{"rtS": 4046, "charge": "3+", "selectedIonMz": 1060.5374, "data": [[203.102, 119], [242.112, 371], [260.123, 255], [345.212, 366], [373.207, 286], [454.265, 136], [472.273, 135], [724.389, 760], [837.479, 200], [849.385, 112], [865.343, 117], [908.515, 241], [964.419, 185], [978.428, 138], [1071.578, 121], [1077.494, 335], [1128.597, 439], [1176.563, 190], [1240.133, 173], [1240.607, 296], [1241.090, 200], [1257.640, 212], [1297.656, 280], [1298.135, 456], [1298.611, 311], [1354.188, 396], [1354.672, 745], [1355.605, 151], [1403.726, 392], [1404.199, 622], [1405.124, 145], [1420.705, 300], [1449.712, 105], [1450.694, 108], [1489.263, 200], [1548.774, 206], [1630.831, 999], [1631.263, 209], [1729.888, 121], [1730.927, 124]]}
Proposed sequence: TTGIVLDSGDGVTHN(-nh3)VPIYEGYALPHAIMR
Chance of being right: 65%
Precursor neutral mass: 3178.590 Da
Matched peaks: y6 (724.39); y7 (837.48); y8 (908.52); y9 (1071.58); y10 (1128.60); y11 (1257.64); y12 (1420.71); y14 (1630.83); y15 (1729.89); y23 2+ (1240.61); y24 2+ (1298.14); y25 2+ (1354.67); y26 2+ (1404.20); y28 2+ (1489.26); b2 (203.10); b3 (260.12); b4 (373.21); b5 (472.27); b15 (1450.69); b3-H2O (242.11); b5-H2O (454.27); a4 (345.21)

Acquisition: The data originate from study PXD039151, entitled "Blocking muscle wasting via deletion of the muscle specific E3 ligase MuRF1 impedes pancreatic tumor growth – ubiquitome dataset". The sample was taken from Mus musculus. Recorded for this sample: material: tibialis anterior muscle (pooled); extract: diGly (K-ε-GG) ubiquitin remnant peptide enrichment. For digestion, trypsin was used. Instrument and fragmentation method: Orbitrap Fusion Lumos, HCD.